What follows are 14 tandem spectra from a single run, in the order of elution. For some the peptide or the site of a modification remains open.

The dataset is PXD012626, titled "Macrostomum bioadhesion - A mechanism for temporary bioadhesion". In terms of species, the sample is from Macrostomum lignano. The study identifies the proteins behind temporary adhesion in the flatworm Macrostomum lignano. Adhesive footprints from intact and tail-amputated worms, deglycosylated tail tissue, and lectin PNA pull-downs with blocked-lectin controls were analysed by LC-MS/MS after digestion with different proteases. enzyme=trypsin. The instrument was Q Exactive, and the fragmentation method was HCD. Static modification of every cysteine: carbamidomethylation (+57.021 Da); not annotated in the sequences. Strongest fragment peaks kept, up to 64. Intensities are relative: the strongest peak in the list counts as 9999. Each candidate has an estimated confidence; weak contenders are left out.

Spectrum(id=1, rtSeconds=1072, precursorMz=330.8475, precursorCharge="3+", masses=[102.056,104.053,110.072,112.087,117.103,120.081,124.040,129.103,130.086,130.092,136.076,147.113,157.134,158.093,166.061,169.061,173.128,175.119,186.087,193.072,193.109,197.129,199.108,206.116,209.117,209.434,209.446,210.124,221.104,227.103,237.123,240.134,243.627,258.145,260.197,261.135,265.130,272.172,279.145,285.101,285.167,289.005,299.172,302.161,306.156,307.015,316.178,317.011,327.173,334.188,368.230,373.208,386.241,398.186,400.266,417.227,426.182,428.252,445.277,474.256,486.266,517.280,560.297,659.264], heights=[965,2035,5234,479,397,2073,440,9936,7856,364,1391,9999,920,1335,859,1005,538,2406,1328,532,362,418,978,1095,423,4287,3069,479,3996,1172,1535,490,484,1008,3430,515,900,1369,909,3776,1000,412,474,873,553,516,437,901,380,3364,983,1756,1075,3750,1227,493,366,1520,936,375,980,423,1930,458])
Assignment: KGVTMTPEK (possible)
Fragment matches:
m/z 147.113: y1
m/z 373.208: y3
m/z 474.256: y4
m/z 386.241: b4
m/z 517.280: b5
m/z 129.103: y1-H2O
m/z 130.086: y1-NH3
m/z 258.145: y2-H2O
m/z 368.230: b4-H2O
m/z 102.056: immonium E
m/z 104.053: immonium M

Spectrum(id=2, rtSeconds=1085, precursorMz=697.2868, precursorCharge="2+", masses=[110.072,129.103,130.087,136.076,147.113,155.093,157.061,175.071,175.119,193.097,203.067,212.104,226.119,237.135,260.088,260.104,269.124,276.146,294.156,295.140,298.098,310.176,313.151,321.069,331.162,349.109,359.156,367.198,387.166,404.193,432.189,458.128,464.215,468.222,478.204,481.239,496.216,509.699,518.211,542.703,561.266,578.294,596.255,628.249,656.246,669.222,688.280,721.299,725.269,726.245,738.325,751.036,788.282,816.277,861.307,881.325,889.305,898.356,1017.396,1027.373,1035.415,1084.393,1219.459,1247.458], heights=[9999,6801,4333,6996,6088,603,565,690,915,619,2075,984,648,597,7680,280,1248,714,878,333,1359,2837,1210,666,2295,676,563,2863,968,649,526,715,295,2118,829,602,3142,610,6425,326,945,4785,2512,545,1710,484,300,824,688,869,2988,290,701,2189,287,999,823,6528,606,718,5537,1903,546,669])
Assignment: not identified

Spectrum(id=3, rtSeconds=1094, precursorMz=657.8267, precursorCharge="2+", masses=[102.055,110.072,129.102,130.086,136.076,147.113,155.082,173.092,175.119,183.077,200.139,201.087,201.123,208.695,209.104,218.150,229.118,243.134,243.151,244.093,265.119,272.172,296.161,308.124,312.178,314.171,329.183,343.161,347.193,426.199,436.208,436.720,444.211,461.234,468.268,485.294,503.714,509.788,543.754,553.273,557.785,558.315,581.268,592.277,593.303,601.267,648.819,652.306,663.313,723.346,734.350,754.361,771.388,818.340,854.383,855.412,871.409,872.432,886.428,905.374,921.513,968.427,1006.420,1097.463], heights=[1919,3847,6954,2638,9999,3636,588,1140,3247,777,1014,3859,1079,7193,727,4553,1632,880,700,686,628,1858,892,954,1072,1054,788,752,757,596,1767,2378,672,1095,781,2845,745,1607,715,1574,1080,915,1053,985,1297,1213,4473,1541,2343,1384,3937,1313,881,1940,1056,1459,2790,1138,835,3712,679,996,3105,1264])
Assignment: EALETGGGDGRPR (probable)
Fragment matches:
m/z 175.119: y1
m/z 272.172: y2
m/z 485.294: y4
m/z 771.388: y8
m/z 872.432: y9
m/z 436.720: y9^2+
m/z 557.785: y11^2+
m/z 593.303: y12^2+
m/z 201.087: b2
m/z 314.171: b3
m/z 468.268: y4-NH3
m/z 754.361: y8-NH3
m/z 855.412: y9-NH3
m/z 183.077: b2-H2O
m/z 296.161: b3-H2O
m/z 102.055: a1
m/z 173.092: a2
m/z 648.819: parent-H2O^2+
Probably mixed in: LDNTHAAMNEAK [z=2] - y1 147.113, y2 218.150, b2 229.118, b3 343.161, y3 347.193, b4 444.211, y4 461.234, b5 581.268, y5 592.277, b6 652.306, y6 663.313, b7 723.346, y7 734.350, b8 854.383, y8 871.409, b9 968.427, b10 1097.463

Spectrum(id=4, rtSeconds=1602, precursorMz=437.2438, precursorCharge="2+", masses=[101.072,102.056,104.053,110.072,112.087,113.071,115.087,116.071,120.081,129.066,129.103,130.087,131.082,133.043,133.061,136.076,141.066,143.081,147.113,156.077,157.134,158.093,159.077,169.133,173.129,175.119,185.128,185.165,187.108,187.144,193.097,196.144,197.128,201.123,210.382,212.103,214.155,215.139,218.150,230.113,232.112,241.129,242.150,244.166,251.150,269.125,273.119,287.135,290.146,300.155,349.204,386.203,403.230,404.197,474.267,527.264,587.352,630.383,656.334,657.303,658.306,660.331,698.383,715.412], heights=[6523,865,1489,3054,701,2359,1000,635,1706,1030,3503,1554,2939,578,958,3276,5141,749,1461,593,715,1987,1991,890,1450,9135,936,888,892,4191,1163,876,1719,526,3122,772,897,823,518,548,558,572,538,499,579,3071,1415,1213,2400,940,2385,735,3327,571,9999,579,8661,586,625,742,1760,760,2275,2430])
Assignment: GTQLALDR (confident)
Fragment matches:
m/z 175.119: y1
m/z 290.146: y2
m/z 403.230: y3
m/z 474.267: y4
m/z 587.352: y5
m/z 715.412: y6
m/z 159.077: b2
m/z 287.135: b3
m/z 158.093: y1-NH3
m/z 273.119: y2-NH3
m/z 386.203: y3-NH3
m/z 698.383: y6-NH3
m/z 349.204: y6-H2O^2+
m/z 141.066: b2-H2O
m/z 269.125: b3-H2O
m/z 131.082: a2
m/z 157.134: int LA-CO
m/z 185.128: int LA
m/z 212.103: int TQ-H2O
m/z 214.155: int QL-CO
m/z 230.113: int TQ
m/z 242.150: int QL
m/z 300.155: int ALD
m/z 101.072: immonium Q
m/z 112.087: immonium R-NH3

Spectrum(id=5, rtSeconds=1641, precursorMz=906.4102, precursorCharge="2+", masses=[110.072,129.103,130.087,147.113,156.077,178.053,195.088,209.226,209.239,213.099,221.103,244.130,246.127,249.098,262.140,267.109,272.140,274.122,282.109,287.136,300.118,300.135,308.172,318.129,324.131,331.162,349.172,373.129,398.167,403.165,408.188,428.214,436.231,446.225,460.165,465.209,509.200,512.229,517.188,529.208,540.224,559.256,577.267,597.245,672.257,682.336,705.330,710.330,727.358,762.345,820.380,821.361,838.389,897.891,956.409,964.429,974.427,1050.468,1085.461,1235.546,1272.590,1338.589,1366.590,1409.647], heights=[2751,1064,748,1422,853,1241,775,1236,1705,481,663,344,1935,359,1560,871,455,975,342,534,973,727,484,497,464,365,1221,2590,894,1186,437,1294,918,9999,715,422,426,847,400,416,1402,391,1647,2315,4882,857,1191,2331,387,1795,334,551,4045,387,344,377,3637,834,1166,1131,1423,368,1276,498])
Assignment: none found

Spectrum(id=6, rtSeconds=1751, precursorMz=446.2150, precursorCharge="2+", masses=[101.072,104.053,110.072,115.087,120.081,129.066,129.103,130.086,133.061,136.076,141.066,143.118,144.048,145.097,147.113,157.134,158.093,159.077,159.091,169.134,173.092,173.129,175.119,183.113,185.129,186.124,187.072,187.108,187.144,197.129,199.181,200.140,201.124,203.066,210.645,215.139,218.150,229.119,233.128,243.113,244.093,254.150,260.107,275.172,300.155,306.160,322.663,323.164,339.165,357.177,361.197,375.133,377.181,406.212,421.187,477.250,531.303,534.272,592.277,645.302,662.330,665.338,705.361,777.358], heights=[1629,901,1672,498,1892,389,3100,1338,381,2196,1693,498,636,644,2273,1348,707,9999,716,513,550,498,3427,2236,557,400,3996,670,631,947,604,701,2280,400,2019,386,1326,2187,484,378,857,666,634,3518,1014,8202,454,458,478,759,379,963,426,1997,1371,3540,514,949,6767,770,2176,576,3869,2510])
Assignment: DALDAMGAK (confident)
Fragment matches:
m/z 147.113: y1
m/z 218.150: y2
m/z 275.172: y3
m/z 406.212: y4
m/z 477.250: y5
m/z 592.277: y6
m/z 705.361: y7
m/z 187.072: b2
m/z 300.155: b3
m/z 129.103: y1-H2O
m/z 130.086: y1-NH3
m/z 200.140: y2-H2O
m/z 201.124: y2-NH3
m/z 159.077: a2
m/z 101.072: int GA-CO
m/z 129.066: int GA
m/z 157.134: int AL-CO
m/z 185.129: int AL
m/z 229.119: int LD
m/z 260.107: int AMG
m/z 375.133: int DAMG
m/z 104.053: immonium M

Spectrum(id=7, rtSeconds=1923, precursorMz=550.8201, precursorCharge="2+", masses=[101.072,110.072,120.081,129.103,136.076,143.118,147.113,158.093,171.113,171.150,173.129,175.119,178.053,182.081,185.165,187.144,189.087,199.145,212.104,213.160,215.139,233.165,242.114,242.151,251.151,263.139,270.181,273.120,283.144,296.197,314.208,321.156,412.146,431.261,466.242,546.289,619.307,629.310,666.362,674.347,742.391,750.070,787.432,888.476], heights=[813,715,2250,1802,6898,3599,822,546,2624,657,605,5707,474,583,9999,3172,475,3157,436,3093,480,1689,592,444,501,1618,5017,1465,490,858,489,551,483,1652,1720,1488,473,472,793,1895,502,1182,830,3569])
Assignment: LVTLQDANVK (confident)
Fragment matches:
m/z 147.113: y1
m/z 431.261: y4
m/z 546.289: y5
m/z 674.347: y6
m/z 787.432: y7
m/z 888.476: y8
m/z 213.160: b2
m/z 314.208: b3
m/z 129.103: y1-H2O
m/z 296.197: b3-H2O
m/z 185.165: a2
m/z 101.072: immonium Q

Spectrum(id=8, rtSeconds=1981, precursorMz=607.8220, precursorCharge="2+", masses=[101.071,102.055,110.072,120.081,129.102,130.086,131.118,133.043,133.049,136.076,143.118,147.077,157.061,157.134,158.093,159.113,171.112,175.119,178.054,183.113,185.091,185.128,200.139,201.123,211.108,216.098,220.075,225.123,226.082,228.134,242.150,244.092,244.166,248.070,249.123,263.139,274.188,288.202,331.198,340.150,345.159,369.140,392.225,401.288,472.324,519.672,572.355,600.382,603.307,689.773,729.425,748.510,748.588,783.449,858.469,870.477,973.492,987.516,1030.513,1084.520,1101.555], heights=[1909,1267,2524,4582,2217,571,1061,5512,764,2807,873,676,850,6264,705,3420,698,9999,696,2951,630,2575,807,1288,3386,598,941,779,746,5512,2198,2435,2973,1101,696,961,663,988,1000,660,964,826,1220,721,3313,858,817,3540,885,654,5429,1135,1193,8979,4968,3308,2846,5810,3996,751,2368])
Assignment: LNEEEQALIR (confident)
Fragment matches:
m/z 175.119: y1
m/z 288.202: y2
m/z 401.288: y3
m/z 472.324: y4
m/z 600.382: y5
m/z 729.425: y6
m/z 858.469: y7
m/z 987.516: y8
m/z 1101.555: y9
m/z 228.134: b2
m/z 158.093: y1-NH3
m/z 1084.520: y9-NH3
m/z 211.108: b2-NH3
m/z 340.150: b3-NH3
m/z 200.139: a2
m/z 101.071: immonium Q
m/z 102.055: immonium E
Probably mixed in: AICSPNGNLLR [z=2] - b2 185.128, b3 345.159, y5 572.355, y7 783.449, y8 870.477, y9 1030.513

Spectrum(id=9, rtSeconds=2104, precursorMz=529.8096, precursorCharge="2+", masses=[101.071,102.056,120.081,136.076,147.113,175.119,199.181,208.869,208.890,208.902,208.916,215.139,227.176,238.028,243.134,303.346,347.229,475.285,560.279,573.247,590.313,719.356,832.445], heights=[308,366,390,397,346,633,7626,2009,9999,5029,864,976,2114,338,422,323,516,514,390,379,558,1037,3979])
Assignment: LILEDQSIK (confident)
Fragment matches:
m/z 147.113: y1
m/z 347.229: y3
m/z 475.285: y4
m/z 590.313: y5
m/z 719.356: y6
m/z 832.445: y7
m/z 227.176: b2
m/z 199.181: a2
m/z 215.139: int LE-CO
m/z 243.134: int LE
m/z 101.071: immonium Q
m/z 102.056: immonium E

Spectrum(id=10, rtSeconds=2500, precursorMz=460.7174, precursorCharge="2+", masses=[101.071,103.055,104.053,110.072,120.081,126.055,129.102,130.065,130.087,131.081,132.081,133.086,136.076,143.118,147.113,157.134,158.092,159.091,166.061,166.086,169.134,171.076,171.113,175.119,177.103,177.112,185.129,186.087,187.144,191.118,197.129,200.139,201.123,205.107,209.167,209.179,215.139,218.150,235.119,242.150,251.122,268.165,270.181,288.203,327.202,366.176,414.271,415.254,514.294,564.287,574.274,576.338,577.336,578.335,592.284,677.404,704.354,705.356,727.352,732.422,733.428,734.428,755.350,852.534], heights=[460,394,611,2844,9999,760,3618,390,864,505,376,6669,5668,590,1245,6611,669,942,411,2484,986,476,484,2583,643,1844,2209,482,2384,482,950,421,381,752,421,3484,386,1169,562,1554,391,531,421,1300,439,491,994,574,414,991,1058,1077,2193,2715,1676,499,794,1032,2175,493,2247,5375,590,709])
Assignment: unidentified

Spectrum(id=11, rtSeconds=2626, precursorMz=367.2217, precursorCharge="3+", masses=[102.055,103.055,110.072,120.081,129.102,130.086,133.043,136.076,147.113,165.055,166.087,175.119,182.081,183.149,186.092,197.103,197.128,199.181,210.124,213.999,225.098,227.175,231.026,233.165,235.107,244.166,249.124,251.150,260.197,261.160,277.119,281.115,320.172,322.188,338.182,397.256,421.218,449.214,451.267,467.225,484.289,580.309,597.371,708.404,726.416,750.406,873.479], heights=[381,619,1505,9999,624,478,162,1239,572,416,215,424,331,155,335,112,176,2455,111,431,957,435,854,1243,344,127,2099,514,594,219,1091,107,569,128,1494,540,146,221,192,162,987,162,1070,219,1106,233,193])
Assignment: LLFEISHLK (confident)
Fragment matches:
m/z 147.113: y1
m/z 260.197: y2
m/z 397.256: y3
m/z 484.289: y4
m/z 597.371: y5
m/z 726.416: y6
m/z 873.479: y7
m/z 227.175: b2
m/z 129.102: y1-H2O
m/z 130.086: y1-NH3
m/z 708.404: y6-H2O
m/z 199.181: a2
m/z 197.103: int SH-CO
m/z 225.098: int SH
m/z 233.165: int LF-CO
m/z 249.124: int FE-CO
m/z 251.150: int HL
m/z 261.160: int LF
m/z 277.119: int FE
m/z 320.172: int ISH-H2O
m/z 338.182: int ISH
m/z 451.267: int ISHL
m/z 467.225: int EISH
m/z 102.055: immonium E
m/z 110.072: immonium H
m/z 120.081: immonium F

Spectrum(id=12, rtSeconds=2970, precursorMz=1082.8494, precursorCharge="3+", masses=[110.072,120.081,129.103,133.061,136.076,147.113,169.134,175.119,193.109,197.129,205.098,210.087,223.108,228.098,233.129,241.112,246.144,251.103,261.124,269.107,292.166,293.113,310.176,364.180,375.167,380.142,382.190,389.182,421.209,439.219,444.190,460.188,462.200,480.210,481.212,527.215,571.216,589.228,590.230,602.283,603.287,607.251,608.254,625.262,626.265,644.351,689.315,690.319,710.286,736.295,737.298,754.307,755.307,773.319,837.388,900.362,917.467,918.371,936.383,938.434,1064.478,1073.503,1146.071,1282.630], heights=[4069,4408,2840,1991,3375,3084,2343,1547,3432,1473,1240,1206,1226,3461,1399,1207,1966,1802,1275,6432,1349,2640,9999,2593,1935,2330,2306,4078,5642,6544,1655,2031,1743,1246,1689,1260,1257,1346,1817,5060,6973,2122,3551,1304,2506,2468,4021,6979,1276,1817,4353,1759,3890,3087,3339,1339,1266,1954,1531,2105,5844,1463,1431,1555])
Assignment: unassigned

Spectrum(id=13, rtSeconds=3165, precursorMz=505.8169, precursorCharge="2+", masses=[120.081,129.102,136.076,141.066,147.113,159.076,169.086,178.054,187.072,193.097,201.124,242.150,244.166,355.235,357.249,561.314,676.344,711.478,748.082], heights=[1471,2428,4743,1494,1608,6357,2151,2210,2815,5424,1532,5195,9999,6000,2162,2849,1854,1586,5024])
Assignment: DALLQLLPK (probable)
Fragment matches:
m/z 147.113: y1
m/z 244.166: y2
m/z 357.249: y3
m/z 711.478: y6
m/z 187.072: b2
m/z 129.102: y1-H2O
m/z 159.076: a2
m/z 355.235: int LLQ

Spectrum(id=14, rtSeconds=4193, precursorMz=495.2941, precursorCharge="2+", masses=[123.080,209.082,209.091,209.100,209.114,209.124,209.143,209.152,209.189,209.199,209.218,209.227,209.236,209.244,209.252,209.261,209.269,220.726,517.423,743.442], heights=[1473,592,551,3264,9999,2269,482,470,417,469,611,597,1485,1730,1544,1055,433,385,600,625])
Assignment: unknown